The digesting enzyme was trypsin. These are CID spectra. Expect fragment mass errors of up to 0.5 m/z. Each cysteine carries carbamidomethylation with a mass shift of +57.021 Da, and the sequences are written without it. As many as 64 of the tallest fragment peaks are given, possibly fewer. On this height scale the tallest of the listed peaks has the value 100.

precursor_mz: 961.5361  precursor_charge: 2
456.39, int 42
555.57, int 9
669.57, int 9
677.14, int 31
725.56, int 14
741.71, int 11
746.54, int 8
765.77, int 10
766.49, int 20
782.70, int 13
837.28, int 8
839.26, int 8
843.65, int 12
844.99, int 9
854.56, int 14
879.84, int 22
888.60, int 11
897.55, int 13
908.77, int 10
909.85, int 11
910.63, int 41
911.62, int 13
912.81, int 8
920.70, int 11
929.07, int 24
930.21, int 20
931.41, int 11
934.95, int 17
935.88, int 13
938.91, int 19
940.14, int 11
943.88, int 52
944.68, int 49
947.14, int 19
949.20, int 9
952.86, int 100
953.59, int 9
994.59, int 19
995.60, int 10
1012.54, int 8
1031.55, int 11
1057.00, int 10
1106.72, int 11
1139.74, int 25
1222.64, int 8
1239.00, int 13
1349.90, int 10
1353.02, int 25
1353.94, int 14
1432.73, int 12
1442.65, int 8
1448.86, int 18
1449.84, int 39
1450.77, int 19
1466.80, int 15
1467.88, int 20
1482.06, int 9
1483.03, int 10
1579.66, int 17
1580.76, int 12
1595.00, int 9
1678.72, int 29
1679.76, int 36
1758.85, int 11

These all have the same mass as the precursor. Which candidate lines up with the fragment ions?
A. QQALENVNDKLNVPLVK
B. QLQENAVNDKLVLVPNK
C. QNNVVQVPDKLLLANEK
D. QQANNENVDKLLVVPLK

Best fit: A
The b and y ion matches total 17 for A, 10 for B, 11 for C and 7 for D.

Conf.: 99%
Labelled peaks: 456.39 = y4; 555.57 = y5; 669.57 = y6; 910.63 = y8; 1139.74 = y10; 677.14 = y12²⁺; 741.71 = y13²⁺; 1595.00 = y14; 897.55 = b8; 1012.54 = b9; 1466.80 = b13; 766.49 = b7-NH3; 994.59 = b9-H2O; 1448.86 = b13-H2O; 1449.84 = b13-NH3; 782.70 = y7 or b14²⁺; 888.60 = b16²⁺ or y16-H2O²⁺; 952.86 = precursor-H2O²⁺; 911.62 = y8+i; 995.60 = b9-H2O+i; 1450.77 = b13-NH3+i